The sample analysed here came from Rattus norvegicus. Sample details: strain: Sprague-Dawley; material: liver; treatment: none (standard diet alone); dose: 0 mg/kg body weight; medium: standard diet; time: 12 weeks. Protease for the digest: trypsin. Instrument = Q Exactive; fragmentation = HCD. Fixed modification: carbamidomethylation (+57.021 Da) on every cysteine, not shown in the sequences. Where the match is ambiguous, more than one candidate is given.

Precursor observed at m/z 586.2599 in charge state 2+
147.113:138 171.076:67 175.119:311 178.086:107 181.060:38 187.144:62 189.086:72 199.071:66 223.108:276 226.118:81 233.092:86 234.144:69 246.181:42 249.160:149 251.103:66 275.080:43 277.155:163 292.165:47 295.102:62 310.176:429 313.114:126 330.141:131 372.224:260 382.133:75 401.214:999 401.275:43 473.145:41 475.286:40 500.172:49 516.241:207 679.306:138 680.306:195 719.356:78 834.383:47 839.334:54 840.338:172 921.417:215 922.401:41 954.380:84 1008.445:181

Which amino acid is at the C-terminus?
The residue is lysine (K).

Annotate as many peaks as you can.
y1 +K 147.113, y2 +S 234.144, y4 +LQ 475.286, y6 +ED 719.356, y7 +D 834.383, y8 +S 921.417, y9 +S 1008.445, b2 +YS 251.103, b2-H2O 233.092, a2 223.108

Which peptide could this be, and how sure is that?
YSSDEDLQSK
Estimated probability: 99%